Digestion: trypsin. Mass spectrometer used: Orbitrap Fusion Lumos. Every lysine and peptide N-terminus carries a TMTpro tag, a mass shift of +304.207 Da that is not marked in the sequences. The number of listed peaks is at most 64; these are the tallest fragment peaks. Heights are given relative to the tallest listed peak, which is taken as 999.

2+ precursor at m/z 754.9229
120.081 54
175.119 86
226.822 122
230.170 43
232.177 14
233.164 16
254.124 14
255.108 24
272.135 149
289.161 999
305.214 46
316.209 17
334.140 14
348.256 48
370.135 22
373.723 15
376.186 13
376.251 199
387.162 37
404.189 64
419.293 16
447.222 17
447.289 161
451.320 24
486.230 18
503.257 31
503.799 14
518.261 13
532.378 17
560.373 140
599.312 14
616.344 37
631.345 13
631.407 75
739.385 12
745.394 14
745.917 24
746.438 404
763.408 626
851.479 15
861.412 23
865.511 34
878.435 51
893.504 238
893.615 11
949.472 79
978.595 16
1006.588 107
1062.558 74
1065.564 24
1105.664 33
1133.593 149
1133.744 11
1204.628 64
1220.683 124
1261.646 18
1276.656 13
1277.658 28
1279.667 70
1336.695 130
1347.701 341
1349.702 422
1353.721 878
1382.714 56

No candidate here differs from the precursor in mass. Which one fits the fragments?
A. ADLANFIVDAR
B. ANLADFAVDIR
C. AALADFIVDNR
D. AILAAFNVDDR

Answer: C

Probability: 0.99
Peak assignments: 120.081 is F immonium | 175.119 is y1 | 272.135 is y2-NH3 | 289.161 is y2 | 305.214 is tag ion | 334.140 is int. ADF | 348.256 is a1 | 376.186 is int. DFI | 376.251 is b1 | 387.162 is y3-NH3 | 404.189 is y3 | 419.293 is a2 | 447.222 is int. LADF | 447.289 is b2 | 486.230 is y4-NH3 | 503.257 is y4 | 532.378 is a3 | 560.373 is b3 | 599.312 is y5-NH3 | 616.344 is y5 | 631.407 is b4 | 745.394 is y6-H2O | 745.917 is parent-H2O++ | 746.438 is b5 | 763.408 is y6 | 861.412 is y7-NH3 | 865.511 is a6 | 878.435 is y7 | 893.504 is b6 | 949.472 is y8 | 978.595 is a7 | 1006.588 is b7 | 1062.558 is y9 | 1105.664 is b8 | 1133.593 is y10 | 1220.683 is b9